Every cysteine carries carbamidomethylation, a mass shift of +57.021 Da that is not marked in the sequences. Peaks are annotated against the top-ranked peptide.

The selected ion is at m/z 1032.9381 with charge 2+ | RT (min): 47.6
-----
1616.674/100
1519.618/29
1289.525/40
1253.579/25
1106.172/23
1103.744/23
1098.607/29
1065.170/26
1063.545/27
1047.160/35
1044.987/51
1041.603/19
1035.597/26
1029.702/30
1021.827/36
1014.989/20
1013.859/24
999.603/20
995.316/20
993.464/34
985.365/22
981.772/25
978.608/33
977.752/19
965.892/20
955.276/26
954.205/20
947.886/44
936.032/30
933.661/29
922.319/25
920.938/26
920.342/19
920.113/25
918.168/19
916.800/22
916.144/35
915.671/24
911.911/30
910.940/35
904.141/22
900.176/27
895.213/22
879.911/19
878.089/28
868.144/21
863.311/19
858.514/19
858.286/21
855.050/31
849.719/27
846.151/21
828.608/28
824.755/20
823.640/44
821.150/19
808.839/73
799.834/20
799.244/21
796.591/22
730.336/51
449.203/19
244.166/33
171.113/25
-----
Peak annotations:
  244.166 y(2) +PK
  730.336 y(7)
  1289.525 y(11)
  1519.618 y(13) +TE
  1616.674 y(14) +P
  808.839 y(14)++
  947.886 y(16)++ +YD
  171.113 b(2) +AV
  449.203 b(4) +YD
  799.834 y(14)-H2O++
Matches:
1. AVYDPTEDWEEGEDGQPK (fairly confident)
Modifications: none | Bond coverage: 6 of 17 | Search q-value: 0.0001 | Protein: SART-1 family protein (TGME49_318140, A0A125YQG8) | Residues: 245-262

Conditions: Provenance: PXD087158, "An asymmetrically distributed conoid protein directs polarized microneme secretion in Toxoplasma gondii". The sample was prepared from Toxoplasma gondii ME49. Recorded for this sample: extract: streptavidin enrichment of biotinylated proteins, in-gel tryptic digest. The proteins were cleaved with trypsin.